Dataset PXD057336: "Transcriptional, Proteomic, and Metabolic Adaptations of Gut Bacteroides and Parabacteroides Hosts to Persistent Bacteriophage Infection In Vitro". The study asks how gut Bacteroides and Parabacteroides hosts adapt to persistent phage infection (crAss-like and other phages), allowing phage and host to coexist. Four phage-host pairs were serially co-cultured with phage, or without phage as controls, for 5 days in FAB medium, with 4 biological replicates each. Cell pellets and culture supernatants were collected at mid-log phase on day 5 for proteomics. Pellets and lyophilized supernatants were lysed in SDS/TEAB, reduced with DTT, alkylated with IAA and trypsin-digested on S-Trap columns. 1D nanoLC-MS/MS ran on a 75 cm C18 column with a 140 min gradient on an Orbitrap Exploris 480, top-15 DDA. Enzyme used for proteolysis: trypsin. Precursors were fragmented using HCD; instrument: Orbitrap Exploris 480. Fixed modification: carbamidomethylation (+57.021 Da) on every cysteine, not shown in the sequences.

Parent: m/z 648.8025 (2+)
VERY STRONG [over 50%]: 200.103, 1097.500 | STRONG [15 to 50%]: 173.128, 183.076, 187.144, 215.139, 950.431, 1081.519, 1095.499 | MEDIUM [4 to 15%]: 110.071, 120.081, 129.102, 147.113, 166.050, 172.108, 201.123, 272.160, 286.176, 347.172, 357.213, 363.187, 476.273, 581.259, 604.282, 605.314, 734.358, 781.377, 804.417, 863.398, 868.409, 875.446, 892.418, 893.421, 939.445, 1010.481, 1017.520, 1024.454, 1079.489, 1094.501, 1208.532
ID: AQFSEEELSEK (99%)
PTMs: none
Theoretical neutral mass: 1295.5881 Da
Error: +1.8 ppm
Explained intensity: 64%
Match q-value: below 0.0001
From protein: Polyribonucleotide nucleotidyltransferase (pnp, A0A6N2RIY3)
Residues: 283-293
Organism: Bacteroides intestinalis
Measured neutral mass: 1295.590 Da
Peak identities: 120.081 -> imm(F), 129.102 -> y1-H2O, 147.113 -> y1, 172.108 -> a2, 173.128 -> internal LS-CO, 183.076 -> b2-NH3, 200.103 -> b2, 201.123 -> internal LS, 347.172 -> b3, 363.187 -> y3, 476.273 -> y4, 604.282 -> y10-H2O(2+), 605.314 -> y5, 734.358 -> y6, 863.398 -> y7, 950.431 -> y8, 1079.489 -> y9-H2O, 1097.500 -> y9, 1208.532 -> y10-NH3
Probably mixed in: TLAAASSLGM(+15.99)TEK, 2+, precursor 648.33. Ions: 215.139 -> b2, 286.176 -> b3, 357.213 -> b4, 581.259 -> y5, 781.377 -> y7, 868.409 -> y8, 939.445 -> y9, 1010.481 -> y10, 1081.519 -> y11